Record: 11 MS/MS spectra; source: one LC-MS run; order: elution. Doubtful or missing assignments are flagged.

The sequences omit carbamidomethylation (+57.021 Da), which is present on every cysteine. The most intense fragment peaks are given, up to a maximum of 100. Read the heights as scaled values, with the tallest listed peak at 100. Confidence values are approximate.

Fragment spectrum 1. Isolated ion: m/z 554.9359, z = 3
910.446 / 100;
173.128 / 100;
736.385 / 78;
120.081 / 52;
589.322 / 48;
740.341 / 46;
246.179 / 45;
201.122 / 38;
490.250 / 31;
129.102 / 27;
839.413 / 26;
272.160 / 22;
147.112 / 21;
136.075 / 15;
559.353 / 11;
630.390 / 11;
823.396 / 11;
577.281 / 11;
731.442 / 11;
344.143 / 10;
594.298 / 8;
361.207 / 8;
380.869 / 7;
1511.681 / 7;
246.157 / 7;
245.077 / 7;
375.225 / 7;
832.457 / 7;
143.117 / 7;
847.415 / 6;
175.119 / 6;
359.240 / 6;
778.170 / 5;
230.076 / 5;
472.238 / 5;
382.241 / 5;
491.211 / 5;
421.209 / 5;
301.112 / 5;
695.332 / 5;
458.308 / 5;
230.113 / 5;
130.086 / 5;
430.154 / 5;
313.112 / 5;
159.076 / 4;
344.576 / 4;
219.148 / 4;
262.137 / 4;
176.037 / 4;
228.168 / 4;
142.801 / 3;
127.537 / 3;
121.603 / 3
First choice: ANDEAGDGTTTATVLAR, 90%
Peak identities:
mz,ion
175.12,y1
246.16,y2
359.24,y3
458.31,y4
559.35,y5
630.39,y6
731.44,y7
301.11,b3
430.15,b4
Probably co-isolated: TVAVYSDIDK (2+, m/z 555.79): y1 147.11, b2 201.12, y2 262.14, b3 272.16, y3 375.23, y4 490.25, y5 577.28, y6 740.34, y7 839.41, y8 910.45

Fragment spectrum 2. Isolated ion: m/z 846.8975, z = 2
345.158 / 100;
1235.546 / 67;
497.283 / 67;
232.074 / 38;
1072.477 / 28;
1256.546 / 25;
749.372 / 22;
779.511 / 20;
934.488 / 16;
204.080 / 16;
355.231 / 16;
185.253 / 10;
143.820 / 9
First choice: CALIYGQM[Oxidation]NEPPGAR, 90%
Peak identities:
mz,ion
497.28,y5
1072.48,y10
1235.55,y11
232.07,b2
345.16,b3
204.08,a2

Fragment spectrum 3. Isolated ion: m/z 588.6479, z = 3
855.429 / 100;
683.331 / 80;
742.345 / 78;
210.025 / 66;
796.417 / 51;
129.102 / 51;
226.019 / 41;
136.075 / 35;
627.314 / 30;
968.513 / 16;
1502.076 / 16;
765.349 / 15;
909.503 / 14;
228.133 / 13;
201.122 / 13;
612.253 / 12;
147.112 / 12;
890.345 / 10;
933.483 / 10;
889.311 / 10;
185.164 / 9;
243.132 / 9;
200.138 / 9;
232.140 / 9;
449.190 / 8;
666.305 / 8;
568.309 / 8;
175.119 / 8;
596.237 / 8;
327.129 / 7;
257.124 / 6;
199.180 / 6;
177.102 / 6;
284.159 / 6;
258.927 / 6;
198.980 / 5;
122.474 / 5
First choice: DLKPDNILLDSQGHAK, 90%
Peak identities:
mz,ion
147.11,y1
627.31,y6
742.35,y7
855.43,y8
968.51,y9
683.33,b6
796.42,b7
909.50,b8
129.10,y1-H2O
200.14,y2-H2O
666.31,b6-NH3
201.12,a2
228.13,int(NI)
327.13,int(PDN)

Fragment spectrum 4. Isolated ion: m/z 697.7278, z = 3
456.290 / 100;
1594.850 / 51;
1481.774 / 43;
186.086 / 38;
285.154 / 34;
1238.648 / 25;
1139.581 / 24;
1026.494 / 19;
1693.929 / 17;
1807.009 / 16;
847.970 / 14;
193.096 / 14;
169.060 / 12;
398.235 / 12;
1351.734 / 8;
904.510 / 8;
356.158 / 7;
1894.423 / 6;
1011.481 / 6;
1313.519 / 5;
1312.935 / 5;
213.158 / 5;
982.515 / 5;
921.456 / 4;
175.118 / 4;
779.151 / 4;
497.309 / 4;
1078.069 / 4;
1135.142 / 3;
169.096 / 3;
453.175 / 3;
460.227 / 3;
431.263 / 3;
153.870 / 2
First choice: GQVIVIGATNRPNSIDPALR, 90%
Peak identities:
mz,ion
175.12,y1
456.29,y4
1481.77,y14
1594.85,y15
1693.93,y16
1807.01,y17
186.09,b2
285.15,b3
398.24,b4
497.31,b5
169.06,b2-NH3
169.10,int(PA)
213.16,int(VI)

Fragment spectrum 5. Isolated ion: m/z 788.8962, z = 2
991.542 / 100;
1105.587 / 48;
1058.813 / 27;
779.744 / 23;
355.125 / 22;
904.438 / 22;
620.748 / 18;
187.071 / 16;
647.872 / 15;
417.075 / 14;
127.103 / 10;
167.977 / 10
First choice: EGEGVNPQEYTLIK, 60%
Peak identities:
mz,ion
991.54,y8
1105.59,y9
187.07,b2
355.13,b4-H2O

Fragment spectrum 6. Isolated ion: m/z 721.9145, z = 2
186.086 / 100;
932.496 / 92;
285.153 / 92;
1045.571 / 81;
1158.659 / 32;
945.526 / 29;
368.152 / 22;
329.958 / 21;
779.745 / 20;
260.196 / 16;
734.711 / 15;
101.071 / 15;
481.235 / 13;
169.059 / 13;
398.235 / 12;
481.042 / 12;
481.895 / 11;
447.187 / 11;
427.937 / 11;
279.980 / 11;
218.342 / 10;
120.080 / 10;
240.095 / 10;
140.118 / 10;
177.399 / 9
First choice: GQVLITNDGATILK, 90%
Peak identities:
mz,ion
260.20,y2
932.50,y9
1045.57,y10
1158.66,y11
186.09,b2
285.15,b3
398.24,b4
169.06,b2-NH3
101.07,imm Q

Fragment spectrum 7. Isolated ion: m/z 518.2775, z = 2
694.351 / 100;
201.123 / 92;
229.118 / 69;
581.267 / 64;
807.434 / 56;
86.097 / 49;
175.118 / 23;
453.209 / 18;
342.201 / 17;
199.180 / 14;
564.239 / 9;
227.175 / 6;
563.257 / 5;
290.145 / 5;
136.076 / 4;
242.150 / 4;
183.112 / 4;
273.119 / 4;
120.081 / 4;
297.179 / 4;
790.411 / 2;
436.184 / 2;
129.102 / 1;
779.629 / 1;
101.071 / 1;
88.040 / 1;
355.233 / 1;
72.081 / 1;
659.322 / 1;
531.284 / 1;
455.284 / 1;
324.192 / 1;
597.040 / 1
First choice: DLLLQYDR, 99%
Peak identities:
mz,ion
175.12,y1
290.15,y2
453.21,y3
581.27,y4
694.35,y5
807.43,y6
229.12,b2
342.20,b3
455.28,b4
273.12,y2-NH3
436.18,y3-NH3
563.26,y4-H2O
564.24,y4-NH3
790.41,y6-NH3
324.19,b3-H2O
88.04,a1
201.12,a2
199.18,int(LL-CO)
227.18,int(LL)
242.15,int(LQ)
355.23,int(LLQ)
86.10,imm L/I
101.07,imm Q
136.08,imm Y

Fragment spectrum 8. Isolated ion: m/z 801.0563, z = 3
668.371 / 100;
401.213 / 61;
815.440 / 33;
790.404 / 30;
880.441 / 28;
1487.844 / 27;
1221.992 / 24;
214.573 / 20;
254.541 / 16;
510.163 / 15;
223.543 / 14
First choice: KDLYGNVVM[Oxidation]SGGTTM[Oxidation]FPGIPER, 60%
Peak identities:
mz,ion
401.21,y3
668.37,y6
815.44,y7
790.40,b7

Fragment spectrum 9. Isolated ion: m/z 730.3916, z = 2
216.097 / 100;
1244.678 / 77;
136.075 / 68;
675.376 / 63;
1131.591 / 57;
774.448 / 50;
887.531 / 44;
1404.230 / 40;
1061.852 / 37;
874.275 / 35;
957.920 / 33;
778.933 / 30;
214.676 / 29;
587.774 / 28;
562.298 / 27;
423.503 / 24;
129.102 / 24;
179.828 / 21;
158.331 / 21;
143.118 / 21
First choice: SQIDEIVLVGGSSR, 90%
Peak identities:
mz,ion
562.30,y6
675.38,y7
774.45,y8
887.53,y9
1131.59,y11
1244.68,y12
216.10,b2

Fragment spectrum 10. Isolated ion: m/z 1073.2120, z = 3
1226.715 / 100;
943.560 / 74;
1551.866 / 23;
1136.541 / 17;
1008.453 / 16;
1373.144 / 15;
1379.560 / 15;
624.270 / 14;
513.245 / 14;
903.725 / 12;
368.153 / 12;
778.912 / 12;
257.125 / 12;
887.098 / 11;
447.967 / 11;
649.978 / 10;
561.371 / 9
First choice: QQQQQQQQQQQQEPLDPSVPVYQPVLK, 60%
Peak identities:
mz,ion
943.56,y8
1226.72,y11
1551.87,y14
257.13,b2
513.25,b4
368.15,b3-NH3
624.27,b5-NH3
1008.45,b8-NH3

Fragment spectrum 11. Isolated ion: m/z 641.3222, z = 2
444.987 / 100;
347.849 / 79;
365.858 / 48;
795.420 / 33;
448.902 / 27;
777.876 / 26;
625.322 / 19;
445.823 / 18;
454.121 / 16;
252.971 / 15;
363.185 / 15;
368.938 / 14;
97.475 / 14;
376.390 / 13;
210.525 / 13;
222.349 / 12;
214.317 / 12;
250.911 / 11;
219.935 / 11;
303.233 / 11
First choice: [Gln->pyro-Glu]-QFLDGIYVSEK, 90%
Peak identities:
mz,ion
363.19,y3
625.32,y5
795.42,y7

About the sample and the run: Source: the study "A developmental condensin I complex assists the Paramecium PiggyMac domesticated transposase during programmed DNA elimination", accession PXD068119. This sample is of Paramecium tetraurelia origin. The study asks how the Paramecium PiggyMac (Pgm) domesticated transposase and its PgmL partners are targeted during programmed DNA elimination. Proximity labelling proteomes of Pgm and PgmL4a revealed condensin I subunits, and immunoprecipitations of a developmental condensin tested its physical links to the cleavage machinery. Digestion of the proteins employed trypsin. Instrument = timsTOF Pro 2.